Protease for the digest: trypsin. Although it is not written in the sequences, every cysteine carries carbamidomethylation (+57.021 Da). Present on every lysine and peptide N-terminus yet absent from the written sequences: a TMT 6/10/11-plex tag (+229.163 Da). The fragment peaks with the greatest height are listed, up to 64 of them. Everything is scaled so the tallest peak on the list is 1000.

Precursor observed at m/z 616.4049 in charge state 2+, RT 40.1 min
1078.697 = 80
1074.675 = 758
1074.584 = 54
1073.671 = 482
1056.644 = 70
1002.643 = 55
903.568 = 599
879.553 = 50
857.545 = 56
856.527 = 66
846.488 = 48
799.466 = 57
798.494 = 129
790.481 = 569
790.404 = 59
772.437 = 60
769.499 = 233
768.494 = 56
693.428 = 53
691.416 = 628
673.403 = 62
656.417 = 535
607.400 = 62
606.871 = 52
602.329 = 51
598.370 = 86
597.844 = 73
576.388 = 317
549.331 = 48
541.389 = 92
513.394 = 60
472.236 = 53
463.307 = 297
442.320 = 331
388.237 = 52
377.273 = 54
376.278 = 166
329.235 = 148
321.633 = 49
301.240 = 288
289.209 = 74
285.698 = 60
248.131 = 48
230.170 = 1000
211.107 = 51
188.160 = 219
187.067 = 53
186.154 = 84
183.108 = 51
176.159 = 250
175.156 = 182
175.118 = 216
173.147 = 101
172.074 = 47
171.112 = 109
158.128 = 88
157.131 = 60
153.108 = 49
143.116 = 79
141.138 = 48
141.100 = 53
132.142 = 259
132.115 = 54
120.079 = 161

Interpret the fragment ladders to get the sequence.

From precursor m/z 616.4049 and charge 2+, the neutral mass comes to 1230.795 Da.

y ladder as read from the C-terminus, with water plus a proton (19.018) as the base:
y1 376.278: +357.260 = K(+229.16)
y2 463.307: +87.029 = S
y3 576.388: +113.081 = L/I
y4 691.416: +115.028 = D
y5 790.481: +99.065 = V
y6 903.568: +113.087 = L/I
From the end of the y ladder to the whole peptide (MH+): 328.23 = V with the terminal +229.16

Stepping through the b ions from the N-terminus, beginning from a proton (1.007):
b1 329.235: +328.228 = V with the terminal +229.16
b2 442.320: +113.085 = L/I
b3 541.389: +99.069 = V
b4 656.417: +115.028 = D
b5 769.499: +113.082 = L/I
b6 856.527: +87.028 = S
What is left from the last b ion to MH+ less water: 357.26 = K(+229.16)

The peptide in the match is VLVDISK, at 1230.795 Da by calculation. These steps cannot tell L from I.

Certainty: secure
Ion assignments: 230.170 = tag ion | 691.416 = y4 | 903.568 = y6 | 790.481 = y5 | 656.417 = b4 | 442.320 = b2 | 576.388 = y3 | 463.307 = y2 | 301.240 = a1 | 769.499 = b5 | 376.278 = y1 | 329.235 = b1 | 541.389 = b3 | 856.527 = b6 | 607.400 = prec-18(2+) | 673.403 = y4-18 | 513.394 = a3